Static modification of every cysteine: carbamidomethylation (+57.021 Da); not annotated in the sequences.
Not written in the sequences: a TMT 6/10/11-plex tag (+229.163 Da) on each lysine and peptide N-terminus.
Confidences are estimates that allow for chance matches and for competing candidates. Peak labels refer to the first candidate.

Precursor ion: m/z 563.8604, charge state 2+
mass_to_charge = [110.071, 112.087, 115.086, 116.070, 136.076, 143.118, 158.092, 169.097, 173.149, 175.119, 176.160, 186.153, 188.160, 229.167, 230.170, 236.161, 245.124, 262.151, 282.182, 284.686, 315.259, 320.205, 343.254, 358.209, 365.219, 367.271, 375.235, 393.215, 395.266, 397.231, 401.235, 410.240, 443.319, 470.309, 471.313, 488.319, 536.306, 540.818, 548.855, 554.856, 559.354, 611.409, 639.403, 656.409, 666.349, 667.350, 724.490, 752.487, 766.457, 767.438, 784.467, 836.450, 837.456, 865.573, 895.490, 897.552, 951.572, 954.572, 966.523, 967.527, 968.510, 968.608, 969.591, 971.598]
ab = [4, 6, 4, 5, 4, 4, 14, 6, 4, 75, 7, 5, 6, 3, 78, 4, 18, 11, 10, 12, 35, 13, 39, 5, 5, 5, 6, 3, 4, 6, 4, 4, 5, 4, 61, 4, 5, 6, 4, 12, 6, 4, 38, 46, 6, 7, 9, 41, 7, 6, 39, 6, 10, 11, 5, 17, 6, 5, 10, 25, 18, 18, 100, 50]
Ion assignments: 112.087 = imm R-NH3 | 158.092 = y1-NH3 | 169.097 = int. PA | 175.119 = y1 | 230.170 = whole tag | 245.124 = y2-NH3 | 262.151 = y2 | 282.182 = int. PAL | 315.259 = a1 | 343.254 = b1 | 358.209 = y3-NH3 | 375.235 = y3 | 395.266 = int. PALI | 410.240 = int. QPAL | 443.319 = a2 | 470.309 = y4-H2O | 471.313 = b2 | 488.319 = y4 | 554.856 = precursor-H2O++ | 559.354 = y5 | 611.409 = a4 | 639.403 = b4 | 656.409 = y6 | 724.490 = a5 | 752.487 = b5 | 766.457 = y7-H2O | 767.438 = y7-NH3 | 784.467 = y7 | 865.573 = b6
Best match: IQPALISR
Assignment confidence: firm, 99%
Other candidates: n/a
Modified residues: only the fixed ones
Elemental formula: C48[13C]4H92N13[15N]O13
Mass error: -0.9 ppm
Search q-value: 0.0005
Protein match: ATPase (Synpcc7942_2071, Q31LG8)
Position in protein: 275-282
Order not shown by the fragments: none

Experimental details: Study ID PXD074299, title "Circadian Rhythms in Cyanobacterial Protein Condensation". Source species: Synechococcus elongatus PCC 7942 = FACHB-805. Experimental condition: strain: PCC 7942; time: dusk; extract: insoluble pellet fraction. Enzyme used for proteolysis: trypsin. Instrument: Orbitrap Fusion Lumos (fragmentation by HCD).